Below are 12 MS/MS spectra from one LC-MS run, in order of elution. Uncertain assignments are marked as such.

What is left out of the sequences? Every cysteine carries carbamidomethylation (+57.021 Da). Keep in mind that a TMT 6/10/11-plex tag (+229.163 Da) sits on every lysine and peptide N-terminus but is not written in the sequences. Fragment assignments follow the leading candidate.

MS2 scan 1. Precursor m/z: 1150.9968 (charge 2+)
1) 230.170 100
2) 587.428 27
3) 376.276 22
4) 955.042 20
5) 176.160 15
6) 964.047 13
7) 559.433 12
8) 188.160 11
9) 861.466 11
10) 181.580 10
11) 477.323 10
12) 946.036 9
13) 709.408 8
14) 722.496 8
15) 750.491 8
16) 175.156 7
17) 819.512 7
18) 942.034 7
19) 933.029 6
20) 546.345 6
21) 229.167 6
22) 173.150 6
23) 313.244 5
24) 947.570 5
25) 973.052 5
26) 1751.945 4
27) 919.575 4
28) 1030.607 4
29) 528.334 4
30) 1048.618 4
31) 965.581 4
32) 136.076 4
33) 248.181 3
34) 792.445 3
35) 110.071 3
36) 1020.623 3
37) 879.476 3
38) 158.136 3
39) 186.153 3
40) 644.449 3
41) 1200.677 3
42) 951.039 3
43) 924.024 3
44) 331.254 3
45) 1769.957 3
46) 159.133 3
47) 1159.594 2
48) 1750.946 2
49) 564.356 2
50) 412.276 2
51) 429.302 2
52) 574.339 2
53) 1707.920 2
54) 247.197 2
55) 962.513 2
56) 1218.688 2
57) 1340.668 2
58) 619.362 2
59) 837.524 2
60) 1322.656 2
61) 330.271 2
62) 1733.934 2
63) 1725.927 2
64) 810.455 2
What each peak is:
ion	m/z
Y immonium	136.076
whole tag	230.170
y1	376.276
y2	477.323
y3-H3PO4	546.345
a1	559.433
b1	587.428
y4-H3PO4	709.408
a2	722.496
b2	750.491
b3-H2O	819.512
b3	837.524
b4-H2O	947.570
b4	965.581
b5-H3PO4	1048.618
Best match: KYSQT(ph)S(ph)T(ph)YS(ph)TK
Confidence: leaning
Lower-ranked matches: KYSQT(ph)S(ph)T(ph)Y(ph)STK [doubtful]
The fragments leave the site open.

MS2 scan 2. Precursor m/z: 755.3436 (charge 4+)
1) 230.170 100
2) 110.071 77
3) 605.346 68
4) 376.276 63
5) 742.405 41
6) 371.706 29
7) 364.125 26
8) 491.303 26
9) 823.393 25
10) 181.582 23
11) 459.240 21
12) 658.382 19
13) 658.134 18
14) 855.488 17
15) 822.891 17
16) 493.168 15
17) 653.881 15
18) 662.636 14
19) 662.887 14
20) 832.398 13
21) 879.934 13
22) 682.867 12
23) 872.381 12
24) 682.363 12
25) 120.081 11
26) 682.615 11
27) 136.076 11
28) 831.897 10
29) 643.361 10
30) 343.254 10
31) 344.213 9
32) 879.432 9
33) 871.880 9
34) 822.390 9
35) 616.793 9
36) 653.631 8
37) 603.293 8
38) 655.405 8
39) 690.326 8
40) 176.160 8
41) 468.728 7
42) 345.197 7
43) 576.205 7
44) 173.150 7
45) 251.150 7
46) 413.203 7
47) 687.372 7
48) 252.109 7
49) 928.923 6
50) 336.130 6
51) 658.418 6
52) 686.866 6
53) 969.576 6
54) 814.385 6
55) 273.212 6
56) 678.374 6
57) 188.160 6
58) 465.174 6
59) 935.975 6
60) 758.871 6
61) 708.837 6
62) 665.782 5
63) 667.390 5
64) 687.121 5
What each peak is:
ion	m/z
H immonium	110.071
whole tag	230.170
b1	344.213
y4++	371.706
y1	376.276
internal-PSVE	413.203
b2	459.240
y2	491.303
y3	605.346
y4	742.405
y5	855.488
Best match: NDS(ph)RNSS(ph)HAS(ph)PSVELLLHNDK
Confidence: doubtful
Lower-ranked matches: NDSRNS(ph)S(ph)HAS(ph)PSVELLLHNDK [doubtful]; NDS(ph)RNS(ph)SHAS(ph)PSVELLLHNDK [doubtful]; NDS(ph)RNS(ph)S(ph)HASPSVELLLHNDK [doubtful]
The fragments leave the site open.

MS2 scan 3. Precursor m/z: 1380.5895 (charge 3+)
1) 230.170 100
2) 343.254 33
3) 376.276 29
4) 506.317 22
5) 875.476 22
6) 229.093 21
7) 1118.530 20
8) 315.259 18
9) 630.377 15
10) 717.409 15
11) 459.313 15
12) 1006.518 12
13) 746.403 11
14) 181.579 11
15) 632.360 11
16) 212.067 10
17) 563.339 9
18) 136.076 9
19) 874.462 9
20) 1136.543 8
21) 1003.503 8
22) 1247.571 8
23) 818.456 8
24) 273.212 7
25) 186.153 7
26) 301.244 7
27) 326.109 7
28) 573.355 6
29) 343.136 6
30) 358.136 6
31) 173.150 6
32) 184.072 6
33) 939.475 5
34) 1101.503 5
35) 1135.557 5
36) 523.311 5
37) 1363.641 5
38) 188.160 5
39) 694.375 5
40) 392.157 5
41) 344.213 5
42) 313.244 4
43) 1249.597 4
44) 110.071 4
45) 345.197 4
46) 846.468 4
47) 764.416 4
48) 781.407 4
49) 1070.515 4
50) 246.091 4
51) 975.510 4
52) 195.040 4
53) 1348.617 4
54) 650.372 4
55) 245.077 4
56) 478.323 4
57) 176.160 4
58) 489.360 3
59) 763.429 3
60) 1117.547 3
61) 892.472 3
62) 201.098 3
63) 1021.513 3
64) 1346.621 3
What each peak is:
ion	m/z
Y immonium	136.076
whole tag	230.170
a1	315.259
internal-NNN	343.136
b1	343.254
internal-NNE	358.136
y1	376.276
internal-NNY	392.157
y2-CH4SO	459.313
a2	478.323
b2	506.317
y2	523.311
b3	563.339
y3-CH4SO	573.355
y4-CH4SO	630.377
b4-H2O	632.360
b4	650.372
y4	694.375
y5-CH4SO	717.409
b5-H2O	746.403
b5	764.416
y5	781.407
y6-CH4SO	818.456
b6-H2O	874.462
y7-CH4SO	875.476
b6	892.472
y7	939.475
b7-H2O	1003.503
y8-CH4SO	1006.518
b7	1021.513
y8	1070.515
b8-H2O	1118.530
y9-CH4SO	1135.557
b8	1136.543
b9-H2O	1247.571
y10-CH4SO	1249.597
b10-H3PO4	1348.617
y11-CH4SO	1363.641
Best match: LYGSNQEDET(ph)STNNNMNNNYVNNEMGTSGNM(ox)K with an M+1 precursor
Confidence: doubtful
Lower-ranked matches: LYGSNQEDETS(ph)TNNNMNNNYVNNEMGTSGNM(ox)K with an M+1 precursor [doubtful]; LYGSNQEDETST(ph)NNNMNNNYVNNEMGTSGNM(ox)K with an M+1 precursor [doubtful]; LYGSNQEDETSTNNNMNNNY(ph)VNNEMGTSGNM(ox)K with an M+1 precursor [doubtful]
The fragments leave the site open.

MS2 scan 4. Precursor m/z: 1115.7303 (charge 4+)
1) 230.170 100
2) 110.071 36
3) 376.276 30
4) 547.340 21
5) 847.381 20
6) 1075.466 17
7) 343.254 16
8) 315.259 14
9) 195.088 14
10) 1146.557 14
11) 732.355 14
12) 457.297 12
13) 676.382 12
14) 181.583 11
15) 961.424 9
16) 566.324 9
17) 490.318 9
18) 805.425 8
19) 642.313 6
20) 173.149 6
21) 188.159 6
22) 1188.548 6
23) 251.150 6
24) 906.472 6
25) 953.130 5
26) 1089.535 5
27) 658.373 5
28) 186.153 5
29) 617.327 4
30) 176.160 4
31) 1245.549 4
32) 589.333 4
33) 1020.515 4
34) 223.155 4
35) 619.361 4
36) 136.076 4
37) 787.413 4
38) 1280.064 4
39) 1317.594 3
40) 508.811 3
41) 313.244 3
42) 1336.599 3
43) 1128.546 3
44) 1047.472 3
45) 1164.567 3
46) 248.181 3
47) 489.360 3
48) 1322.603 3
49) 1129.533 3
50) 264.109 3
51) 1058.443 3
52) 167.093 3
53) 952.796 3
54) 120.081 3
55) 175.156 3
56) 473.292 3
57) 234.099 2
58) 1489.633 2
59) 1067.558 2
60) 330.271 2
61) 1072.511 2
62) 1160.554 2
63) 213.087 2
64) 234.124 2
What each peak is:
ion	m/z
H immonium	110.071
F immonium	120.081
internal-HG-CO	167.093
internal-HG	195.088
internal-LH-CO	223.155
whole tag	230.170
internal-LH	251.150
a1	315.259
b1	343.254
y1	376.276
b2	457.297
y2-NH3	473.292
y2	490.318
y3	547.340
a3	589.333
b3	617.327
y10-H3PO4++	642.313
y4-H2O	658.373
y4	676.382
b4	732.355
y5-H2O	787.413
y5	805.425
b5	847.381
y6	906.472
b6	961.424
y7	1020.515
a7	1047.472
b7-NH3	1058.443
b7	1075.466
y8-H3PO4	1089.535
y9-H3PO4	1146.557
a8	1160.554
b8	1188.548
b9	1317.594
b11	1489.633
Best match: INCDDNNLEGDS(ph)FNVANRNDS(ph)IVLHGS(ph)NTEEGNK
Confidence: leaning

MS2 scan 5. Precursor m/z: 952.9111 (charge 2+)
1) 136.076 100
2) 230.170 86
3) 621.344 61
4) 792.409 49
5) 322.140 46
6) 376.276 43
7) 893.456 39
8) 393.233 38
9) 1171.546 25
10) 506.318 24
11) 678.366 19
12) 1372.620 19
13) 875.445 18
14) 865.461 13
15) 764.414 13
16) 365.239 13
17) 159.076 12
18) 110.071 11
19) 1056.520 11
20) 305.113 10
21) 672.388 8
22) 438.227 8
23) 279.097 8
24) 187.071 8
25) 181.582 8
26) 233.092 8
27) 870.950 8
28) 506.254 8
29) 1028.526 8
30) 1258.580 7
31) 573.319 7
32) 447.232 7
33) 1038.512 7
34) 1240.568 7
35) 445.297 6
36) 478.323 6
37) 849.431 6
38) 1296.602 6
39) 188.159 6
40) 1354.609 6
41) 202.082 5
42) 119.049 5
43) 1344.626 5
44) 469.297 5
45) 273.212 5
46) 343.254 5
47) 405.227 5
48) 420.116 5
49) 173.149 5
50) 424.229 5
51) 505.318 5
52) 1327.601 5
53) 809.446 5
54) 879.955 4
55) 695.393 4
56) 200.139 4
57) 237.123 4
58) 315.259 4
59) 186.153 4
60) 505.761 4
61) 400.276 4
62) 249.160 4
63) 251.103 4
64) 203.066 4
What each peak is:
ion	m/z
Y immonium	136.076
y2-H3PO4	159.076
internal-SN	202.082
internal-DS	203.066
whole tag	230.170
internal-YD-CO	251.103
internal-YD	279.097
y3-H3PO4	322.140
a1	365.239
b1	393.233
y3	420.116
a2	478.323
b2	506.318
b3	621.344
b4	678.366
a5	764.414
b5	792.409
a6	865.461
b6-H2O	875.445
b6	893.456
a7	1028.526
b7-H2O	1038.512
b7	1056.520
b8	1171.546
b9-H2O	1240.568
b9	1258.580
a10	1344.626
b10-H2O	1354.609
b10	1372.620
Best match: YIDGNTYDSNIYS(ph)A
Confidence: confident

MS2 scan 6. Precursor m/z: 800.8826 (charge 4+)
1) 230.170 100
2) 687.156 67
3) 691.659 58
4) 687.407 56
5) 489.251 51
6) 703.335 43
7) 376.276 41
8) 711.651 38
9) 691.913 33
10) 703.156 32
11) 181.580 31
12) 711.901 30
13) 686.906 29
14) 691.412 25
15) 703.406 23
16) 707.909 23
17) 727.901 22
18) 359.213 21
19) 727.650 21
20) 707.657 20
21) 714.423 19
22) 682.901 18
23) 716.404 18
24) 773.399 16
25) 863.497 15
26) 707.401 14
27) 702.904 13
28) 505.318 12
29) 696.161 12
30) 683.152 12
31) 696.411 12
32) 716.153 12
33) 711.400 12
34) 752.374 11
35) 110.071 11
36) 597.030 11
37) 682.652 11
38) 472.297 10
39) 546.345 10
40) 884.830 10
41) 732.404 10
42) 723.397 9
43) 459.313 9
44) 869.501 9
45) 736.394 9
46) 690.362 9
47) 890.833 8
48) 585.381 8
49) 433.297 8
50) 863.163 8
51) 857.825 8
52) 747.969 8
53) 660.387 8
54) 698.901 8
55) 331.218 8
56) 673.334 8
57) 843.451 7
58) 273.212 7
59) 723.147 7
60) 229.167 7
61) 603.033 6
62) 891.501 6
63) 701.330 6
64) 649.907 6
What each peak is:
ion	m/z
whole tag	230.170
a1	331.218
b1	359.213
y1	376.276
y2-CH4SO	459.313
b2	472.297
b3	585.381
b7++	649.907
b4-H2O	696.411
b4	714.423
b9-H3PO4++	747.969
Best match: EILEINKT(ph)LSRS(ph)LS(ph)NNS(ph)M(ox)K
Confidence: doubtful
Lower-ranked matches: EILEINKT(ph)LS(ph)RSLS(ph)NNS(ph)M(ox)K [doubtful]; EILEINKT(ph)LS(ph)RS(ph)LS(ph)NNSM(ox)K [doubtful]; EILEINKTLS(ph)RS(ph)LS(ph)NNS(ph)M(ox)K [doubtful]
The fragments leave the site open.

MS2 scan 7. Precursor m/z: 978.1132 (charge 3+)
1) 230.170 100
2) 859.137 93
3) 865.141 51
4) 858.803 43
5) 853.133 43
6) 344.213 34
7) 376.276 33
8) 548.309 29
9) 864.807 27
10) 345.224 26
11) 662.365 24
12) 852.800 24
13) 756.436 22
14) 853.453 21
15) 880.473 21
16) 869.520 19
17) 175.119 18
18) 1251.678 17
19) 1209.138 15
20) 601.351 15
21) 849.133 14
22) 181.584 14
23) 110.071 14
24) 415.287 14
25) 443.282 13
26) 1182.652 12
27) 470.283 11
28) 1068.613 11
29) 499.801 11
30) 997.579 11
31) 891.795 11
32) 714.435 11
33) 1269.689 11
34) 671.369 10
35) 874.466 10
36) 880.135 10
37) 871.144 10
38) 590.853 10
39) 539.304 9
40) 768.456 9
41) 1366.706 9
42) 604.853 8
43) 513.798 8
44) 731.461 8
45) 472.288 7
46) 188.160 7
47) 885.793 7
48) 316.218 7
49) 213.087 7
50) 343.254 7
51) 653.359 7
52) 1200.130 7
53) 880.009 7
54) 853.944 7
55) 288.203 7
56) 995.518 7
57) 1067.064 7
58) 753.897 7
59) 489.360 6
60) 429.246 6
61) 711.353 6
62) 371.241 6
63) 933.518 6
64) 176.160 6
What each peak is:
ion	m/z
y1	175.119
whole tag	230.170
y2	288.203
a1	316.218
b1	344.213
y3-CH4SO	371.241
a2	415.287
b2	443.282
b7-H3PO4++	470.283
y4-CH4SO	472.288
b8-H3PO4++	513.798
b4	601.351
b11-H3PO4++	711.353
b5	714.435
y7-CH4SO	756.436
y8-CH4SO	869.520
y8	933.518
y9-CH4SO	997.579
y10-CH4SO	1068.613
y11-CH4SO	1182.652
Best match: NVGTLS(ph)RSS(ph)IDS(ph)NAQLGNITM(ox)LR
Confidence: tentative
Lower-ranked matches: NVGTLS(ph)RS(ph)SIDS(ph)NAQLGNITM(ox)LR [doubtful]; NVGTLSRS(ph)S(ph)IDS(ph)NAQLGNITM(ox)LR [doubtful]
The fragments leave the site open.

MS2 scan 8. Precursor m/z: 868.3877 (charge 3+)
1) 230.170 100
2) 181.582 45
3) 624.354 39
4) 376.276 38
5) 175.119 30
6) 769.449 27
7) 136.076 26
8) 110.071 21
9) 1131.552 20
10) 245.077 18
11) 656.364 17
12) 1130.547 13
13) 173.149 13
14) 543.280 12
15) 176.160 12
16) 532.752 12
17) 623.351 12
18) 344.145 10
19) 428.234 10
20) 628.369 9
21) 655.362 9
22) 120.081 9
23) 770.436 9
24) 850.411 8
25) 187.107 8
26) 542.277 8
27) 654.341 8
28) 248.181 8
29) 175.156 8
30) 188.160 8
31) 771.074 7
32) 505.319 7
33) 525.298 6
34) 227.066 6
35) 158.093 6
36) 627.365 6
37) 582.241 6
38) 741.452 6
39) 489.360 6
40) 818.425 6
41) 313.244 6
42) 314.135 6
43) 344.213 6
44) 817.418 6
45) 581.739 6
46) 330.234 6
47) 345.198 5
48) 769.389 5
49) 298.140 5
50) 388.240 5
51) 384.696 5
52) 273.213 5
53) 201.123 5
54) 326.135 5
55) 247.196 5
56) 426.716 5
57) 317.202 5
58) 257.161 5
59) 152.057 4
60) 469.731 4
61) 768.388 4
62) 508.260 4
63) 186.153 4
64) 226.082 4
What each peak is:
ion	m/z
H immonium	110.071
y1-NH3	158.093
y1	175.119
whole tag	230.170
a1	273.213
b5++	384.696
b2	388.240
b7-H3PO4++	469.731
b3	525.298
b9-H3PO4++	581.739
b9-H3PO4++ iso1	582.241
b4	654.341
b5	768.388
b5 iso1	769.389
y6	817.418
y6 iso1	818.425
y9	1130.547
y9 iso1	1131.552
Best match: ASHENTS(ph)GS(ph)LVPTDVLEWDR with an M+1 precursor
Confidence: tentative
Lower-ranked matches: ASHENT(ph)SGS(ph)LVPTDVLEWDR with an M+1 precursor [doubtful]
The fragments leave the site open.

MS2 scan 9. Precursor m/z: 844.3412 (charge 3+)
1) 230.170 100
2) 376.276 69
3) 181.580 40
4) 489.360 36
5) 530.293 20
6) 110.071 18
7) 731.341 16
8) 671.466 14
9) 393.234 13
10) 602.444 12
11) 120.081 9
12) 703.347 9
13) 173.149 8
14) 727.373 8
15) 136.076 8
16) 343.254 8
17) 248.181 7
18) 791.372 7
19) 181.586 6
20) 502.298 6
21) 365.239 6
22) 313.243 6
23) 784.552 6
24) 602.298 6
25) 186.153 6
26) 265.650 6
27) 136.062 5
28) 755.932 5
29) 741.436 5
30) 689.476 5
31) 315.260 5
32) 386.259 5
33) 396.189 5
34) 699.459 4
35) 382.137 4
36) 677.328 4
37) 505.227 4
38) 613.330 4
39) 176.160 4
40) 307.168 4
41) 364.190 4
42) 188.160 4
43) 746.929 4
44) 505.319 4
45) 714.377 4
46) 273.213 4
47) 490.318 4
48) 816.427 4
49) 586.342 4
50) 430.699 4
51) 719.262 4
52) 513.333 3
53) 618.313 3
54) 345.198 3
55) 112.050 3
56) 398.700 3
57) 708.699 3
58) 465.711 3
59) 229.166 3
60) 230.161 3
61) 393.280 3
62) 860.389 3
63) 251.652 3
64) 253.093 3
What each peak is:
ion	m/z
H immonium	110.071
Y immonium	136.076
whole tag	230.170
b2++	265.650
a1	365.239
y1	376.276
b1	393.234
b4++	396.189
b5-H3PO4++	430.699
y2	489.360
a2	502.298
b2	530.293
y3	602.444
b3-CH4SO	613.330
y4-H3PO4	671.466
b3	677.328
b4-CH4SO	727.373
y5-H3PO4	784.552
b4	791.372
b5-H3PO4	860.389
Best match: YHM(ox)NS(ph)S(ph)ENS(ph)NLS(ph)LLK
Confidence: confident

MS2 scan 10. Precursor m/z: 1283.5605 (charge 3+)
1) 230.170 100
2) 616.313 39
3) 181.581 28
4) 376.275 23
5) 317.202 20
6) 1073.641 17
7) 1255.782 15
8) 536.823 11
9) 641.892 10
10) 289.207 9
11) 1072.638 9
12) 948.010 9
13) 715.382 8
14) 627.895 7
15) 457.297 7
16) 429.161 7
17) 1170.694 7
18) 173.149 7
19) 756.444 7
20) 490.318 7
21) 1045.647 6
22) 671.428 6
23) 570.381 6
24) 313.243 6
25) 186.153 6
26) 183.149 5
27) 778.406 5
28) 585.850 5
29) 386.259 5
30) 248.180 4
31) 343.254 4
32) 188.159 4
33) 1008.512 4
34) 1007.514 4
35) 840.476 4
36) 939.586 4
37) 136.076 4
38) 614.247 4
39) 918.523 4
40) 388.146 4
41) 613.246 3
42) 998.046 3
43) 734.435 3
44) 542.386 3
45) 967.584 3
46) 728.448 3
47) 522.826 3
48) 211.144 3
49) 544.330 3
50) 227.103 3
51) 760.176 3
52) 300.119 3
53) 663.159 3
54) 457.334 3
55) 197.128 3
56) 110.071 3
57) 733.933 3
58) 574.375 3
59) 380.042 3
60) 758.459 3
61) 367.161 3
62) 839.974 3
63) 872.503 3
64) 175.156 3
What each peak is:
ion	m/z
whole tag	230.170
b1	343.254
y1	376.275
b2	457.297
y2	490.318
a3	542.386
b3	570.381
b4	671.428
b5	758.459
y4	778.406
b6	872.503
y6	1007.514
y6 iso1	1008.512
Best match: INITSNNS(ph)DCSDNIS(ph)TEEIDDITQCQNK with an M+2 precursor
Confidence: doubtful
Lower-ranked matches: INITSNNS(ph)DCS(ph)DNISTEEIDDITQCQNK with an M+2 precursor [doubtful]; INITSNNS(ph)DCSDNIST(ph)EEIDDITQCQNK with an M+2 precursor [doubtful]; INITSNNSDCS(ph)DNIS(ph)TEEIDDITQCQNK with an M+2 precursor [doubtful]
The fragments leave the site open.

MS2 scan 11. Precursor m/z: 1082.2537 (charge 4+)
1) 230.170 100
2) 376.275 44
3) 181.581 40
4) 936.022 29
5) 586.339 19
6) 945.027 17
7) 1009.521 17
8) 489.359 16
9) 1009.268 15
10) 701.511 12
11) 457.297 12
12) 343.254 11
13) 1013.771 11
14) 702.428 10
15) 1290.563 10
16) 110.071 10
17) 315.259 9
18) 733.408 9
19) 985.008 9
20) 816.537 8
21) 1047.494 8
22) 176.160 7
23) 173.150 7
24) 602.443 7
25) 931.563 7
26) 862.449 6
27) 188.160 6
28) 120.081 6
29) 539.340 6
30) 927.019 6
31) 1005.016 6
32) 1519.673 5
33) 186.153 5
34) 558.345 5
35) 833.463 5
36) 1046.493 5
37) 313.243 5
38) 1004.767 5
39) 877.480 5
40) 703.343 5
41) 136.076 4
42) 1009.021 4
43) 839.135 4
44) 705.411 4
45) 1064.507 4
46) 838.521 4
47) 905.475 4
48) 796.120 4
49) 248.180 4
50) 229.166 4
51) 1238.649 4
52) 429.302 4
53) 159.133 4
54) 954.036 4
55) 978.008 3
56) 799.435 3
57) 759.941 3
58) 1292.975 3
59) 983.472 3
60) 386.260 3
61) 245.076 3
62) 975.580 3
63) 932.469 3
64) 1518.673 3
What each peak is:
ion	m/z
F immonium	120.081
whole tag	230.170
a1	315.259
b1	343.254
y1	376.275
a2	429.302
b2	457.297
y2	489.359
a3	558.345
b3	586.339
y3	602.443
y4	701.511
y8++	702.428
internal-DKDD	703.343
a4	705.411
b4	733.408
y9++	759.941
y5	816.537
b5	862.449
y6	931.563
b7-H3PO4	1046.493
y25+++	1290.563
b11-H3PO4	1518.673
b11-H3PO4 iso1	1519.673
Best match: LNEFES(ph)DEDIDELS(ph)ES(ph)KEDKDDDVLIK
Confidence: leaning

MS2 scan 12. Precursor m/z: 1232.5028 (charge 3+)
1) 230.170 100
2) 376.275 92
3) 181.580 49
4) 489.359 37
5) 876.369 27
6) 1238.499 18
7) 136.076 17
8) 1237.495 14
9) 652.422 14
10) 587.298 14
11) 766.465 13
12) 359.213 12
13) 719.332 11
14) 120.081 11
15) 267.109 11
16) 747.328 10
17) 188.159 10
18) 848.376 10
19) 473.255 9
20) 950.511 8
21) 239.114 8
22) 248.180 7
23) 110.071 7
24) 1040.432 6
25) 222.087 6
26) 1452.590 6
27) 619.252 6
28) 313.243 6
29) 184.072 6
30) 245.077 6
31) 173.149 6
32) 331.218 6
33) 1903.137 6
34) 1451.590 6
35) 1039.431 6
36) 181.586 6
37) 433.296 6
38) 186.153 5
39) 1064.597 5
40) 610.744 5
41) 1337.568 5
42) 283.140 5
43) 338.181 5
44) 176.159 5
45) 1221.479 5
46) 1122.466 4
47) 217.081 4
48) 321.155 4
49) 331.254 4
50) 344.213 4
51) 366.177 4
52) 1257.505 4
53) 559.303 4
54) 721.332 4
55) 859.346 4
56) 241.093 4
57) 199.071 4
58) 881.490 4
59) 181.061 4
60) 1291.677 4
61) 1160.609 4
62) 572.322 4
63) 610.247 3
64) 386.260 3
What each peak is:
ion	m/z
F immonium	120.081
Y immonium	136.076
internal-DE-CO	217.081
whole tag	230.170
internal-DE	245.077
a1	331.218
b1	359.213
y1	376.275
b2	473.255
y2	489.359
a3	559.303
b3	587.298
y3	652.422
a4	719.332
b4	747.328
y4	766.465
a5	848.376
b5-NH3	859.346
b5	876.369
y5	881.490
y6-H3PO4	950.511
b6	1039.431
b6 iso1	1040.432
b7-H3PO4	1122.466
b8-H3PO4	1237.495
b8-H3PO4 iso1	1238.499
y9-H3PO4	1291.677
b10-H3PO4	1451.590
b10-H3PO4 iso1	1452.590
Best match: ENNCEYT(ph)DVDETS(ph)NVFNNLS(ph)DNYIK
Confidence: tentative
Lower-ranked matches: ENNCEYT(ph)DVDET(ph)SNVFNNLS(ph)DNYIK [tentative]
The fragments leave the site open.

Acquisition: The analysed material came from Plasmodium falciparum 3D7. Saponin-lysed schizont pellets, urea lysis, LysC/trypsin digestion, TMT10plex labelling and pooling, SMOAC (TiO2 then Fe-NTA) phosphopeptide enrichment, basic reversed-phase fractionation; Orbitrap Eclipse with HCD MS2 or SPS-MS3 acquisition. Sample details: strain: 3D7 DiCre PP7-HA:loxP; material: schizonts (saponin-lysed parasite pellet); medium: RPMI 1640 with Albumax II in human erythrocytes; extract: SMOAC phosphopeptide enrichment, basic reversed-phase fractionation; tmt channels: vehicle (DMSO) vs rapamycin-induced PP7 disruption, 5 each; fraction: fraction 4. The proteins underwent trypsin digestion. The peptide ions were fragmented by HCD; the mass spectrometer was Orbitrap Eclipse.